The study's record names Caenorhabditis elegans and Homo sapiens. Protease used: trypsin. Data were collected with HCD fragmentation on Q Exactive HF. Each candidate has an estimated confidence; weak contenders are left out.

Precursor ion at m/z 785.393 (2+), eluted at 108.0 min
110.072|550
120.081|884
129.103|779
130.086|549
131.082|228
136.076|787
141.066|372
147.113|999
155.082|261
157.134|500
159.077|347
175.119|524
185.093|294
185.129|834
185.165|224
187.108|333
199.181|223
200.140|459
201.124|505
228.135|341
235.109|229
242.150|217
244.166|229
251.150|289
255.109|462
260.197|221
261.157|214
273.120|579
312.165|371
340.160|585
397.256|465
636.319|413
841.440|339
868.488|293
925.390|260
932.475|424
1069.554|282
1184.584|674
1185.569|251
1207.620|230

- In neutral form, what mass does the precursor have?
  1568.771 Da, which is the difference m/z − 1.00728 multiplied by 2.

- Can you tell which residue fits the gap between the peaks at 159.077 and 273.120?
  Peak-to-peak difference 114.043; matches asparagine (N), residue mass 114.043.

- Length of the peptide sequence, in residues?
  Residues: 14.

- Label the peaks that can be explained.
  147.113: y1 +K; 260.197: y2 +I; 397.256: y3 +H; 841.440: y7; 1069.554: y9 +DI; 1184.584: y10 +D; 159.077: b2 +GT; 273.120: b3 +N; 129.103: y1-H2O; 130.086: y1-NH3; 141.066: b2-H2O; 255.109: b3-H2O; 131.082: a2; 110.072: imm H

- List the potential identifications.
  #1 GTNIDDIEDSIHIK | secure, 99%

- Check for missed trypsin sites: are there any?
  Zero missed sites.

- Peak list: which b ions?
  b2 and b3.

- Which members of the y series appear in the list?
  y1, y2, y3, y7, y9 and y10.